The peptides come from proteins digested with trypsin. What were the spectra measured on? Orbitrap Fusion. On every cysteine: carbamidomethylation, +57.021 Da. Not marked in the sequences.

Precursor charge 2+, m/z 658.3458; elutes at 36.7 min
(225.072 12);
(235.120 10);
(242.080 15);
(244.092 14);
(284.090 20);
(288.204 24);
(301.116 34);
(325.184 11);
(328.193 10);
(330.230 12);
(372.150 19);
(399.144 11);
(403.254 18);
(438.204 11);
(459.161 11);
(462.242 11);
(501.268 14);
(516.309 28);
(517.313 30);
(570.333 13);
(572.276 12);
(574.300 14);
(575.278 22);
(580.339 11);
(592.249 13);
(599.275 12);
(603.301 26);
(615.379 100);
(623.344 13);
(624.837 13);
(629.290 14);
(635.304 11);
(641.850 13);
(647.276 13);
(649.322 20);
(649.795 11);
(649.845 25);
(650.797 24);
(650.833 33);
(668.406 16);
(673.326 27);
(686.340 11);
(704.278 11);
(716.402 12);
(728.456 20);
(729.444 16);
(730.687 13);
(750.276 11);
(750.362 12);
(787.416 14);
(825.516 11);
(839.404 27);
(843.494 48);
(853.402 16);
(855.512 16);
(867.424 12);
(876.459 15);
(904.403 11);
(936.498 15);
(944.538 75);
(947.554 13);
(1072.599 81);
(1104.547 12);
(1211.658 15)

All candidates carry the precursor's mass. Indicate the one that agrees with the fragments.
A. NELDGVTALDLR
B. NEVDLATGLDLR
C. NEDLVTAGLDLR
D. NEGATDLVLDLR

Candidate D, NEGATDLVLDLR. Matched b and y ion counts: 4 for A, 4 for B, 4 for C and 10 for D.

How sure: very high
Assignments: 244.09 = b_2, 284.09 = b_3-NH3, 288.20 = y_2, 301.12 = b_3, 372.15 = b_4, 516.31 = y_4, 615.38 = y_5, 649.85 = precursor-NH3^2+, 728.46 = y_6, 843.49 = y_7, 944.54 = y_8, 1072.60 = y_10